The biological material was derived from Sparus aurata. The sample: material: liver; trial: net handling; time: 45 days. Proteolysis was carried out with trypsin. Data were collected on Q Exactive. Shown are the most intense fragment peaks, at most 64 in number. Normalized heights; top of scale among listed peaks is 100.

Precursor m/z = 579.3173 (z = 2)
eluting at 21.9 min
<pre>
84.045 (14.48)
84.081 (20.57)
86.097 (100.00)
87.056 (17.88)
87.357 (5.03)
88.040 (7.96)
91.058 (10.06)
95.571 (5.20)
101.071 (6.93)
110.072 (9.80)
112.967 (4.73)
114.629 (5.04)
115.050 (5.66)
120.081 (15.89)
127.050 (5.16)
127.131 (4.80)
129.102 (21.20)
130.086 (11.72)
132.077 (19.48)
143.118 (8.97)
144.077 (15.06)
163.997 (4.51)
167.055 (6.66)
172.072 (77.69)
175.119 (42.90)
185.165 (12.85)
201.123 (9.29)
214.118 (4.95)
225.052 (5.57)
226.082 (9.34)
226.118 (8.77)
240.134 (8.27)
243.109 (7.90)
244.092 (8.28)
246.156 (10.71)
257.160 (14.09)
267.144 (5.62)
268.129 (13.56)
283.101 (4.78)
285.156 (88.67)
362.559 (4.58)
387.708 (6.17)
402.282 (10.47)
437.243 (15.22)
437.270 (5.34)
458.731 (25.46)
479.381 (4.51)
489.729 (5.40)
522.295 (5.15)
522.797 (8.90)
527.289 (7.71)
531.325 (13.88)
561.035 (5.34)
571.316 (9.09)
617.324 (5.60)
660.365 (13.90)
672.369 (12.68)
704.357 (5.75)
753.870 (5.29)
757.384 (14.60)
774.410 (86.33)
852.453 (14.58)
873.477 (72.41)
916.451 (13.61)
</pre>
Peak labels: {"84.045": "immonium E-H2O", "84.081": "immonium K-NH3", "86.097": "immonium L/I", "87.056": "a1", "144.077": "a2", "172.072": "b2", "175.119": "y1", "214.118": "VN internal", "226.082": "NE-H2O internal", "244.092": "NE internal", "257.160": "a3", "267.144": "b3-H2O", "268.129": "b3-NH3", "285.156": "b3", "387.708": "y6++", "402.282": "y3", "437.243": "y7++", "522.295": "y9++", "531.325": "y4", "660.365": "y5", "757.384": "y6-NH3", "774.410": "y6", "873.477": "y7"}
Proposed peptide: NGLVNEEVKR
ID confidence: 99%
Calculated monoisotopic mass: 1156.6200 Da
Matched intensity: 65%
Cleavages seen: 8 of 9
From protein: Dolichyl-diphosphooligosaccharide--protein glycosyltransferase subunit 1 (RPN1, A0A671VF76)
Species: Sparus aurata
Observed mass: 1156.620 Da
Peptide ends: one end was not made by the enzyme
Residues whose order the peaks leave open: V8-K9